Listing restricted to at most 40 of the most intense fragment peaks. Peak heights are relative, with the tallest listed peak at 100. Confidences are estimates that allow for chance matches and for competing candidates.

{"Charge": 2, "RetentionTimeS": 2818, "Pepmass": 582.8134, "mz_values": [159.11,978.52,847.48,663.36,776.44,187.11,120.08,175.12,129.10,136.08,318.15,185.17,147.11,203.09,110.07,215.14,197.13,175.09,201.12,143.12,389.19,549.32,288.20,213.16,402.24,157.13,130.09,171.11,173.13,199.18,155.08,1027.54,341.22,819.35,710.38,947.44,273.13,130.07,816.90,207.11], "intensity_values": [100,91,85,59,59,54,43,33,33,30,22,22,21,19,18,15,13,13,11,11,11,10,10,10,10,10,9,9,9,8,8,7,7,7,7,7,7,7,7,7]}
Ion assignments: 175.12 -> y1, 288.20 -> y2, 549.32 -> y4, 663.36 -> y5, 776.44 -> y6, 847.48 -> y7, 978.52 -> y8, 187.11 -> b2, 318.15 -> b3, 389.19 -> b4, 159.11 -> a2, 175.09 -> internal MA-CO, 203.09 -> internal MA, 120.08 -> imm(F)
Peptide call: SVMAINNFLR - 99%
Calculated monoisotopic mass: 1163.6121 Da
Precursor mass error: +0.1 ppm
Explained intensity: 66%
Bonds covered: 7 of 9
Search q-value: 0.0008
Order not fixed by the main ion series: S1-V2, N7-F8

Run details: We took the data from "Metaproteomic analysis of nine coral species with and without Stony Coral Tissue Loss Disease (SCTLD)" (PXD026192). Coral skeleton with tissue was lysed in 5% SDS by brushing and tip sonication, then reduced (DTT), alkylated (CAA) and trypsin-digested on micro S-traps; label-free bottom-up LC-MS/MS on an Orbitrap Fusion Lumos. Sample conditions: organism: Dichocoenia stokesii; material: coral nubbin (tissue with skeleton). Enzymatic digestion was performed using trypsin. For these measurements the instrument was Orbitrap Fusion Lumos.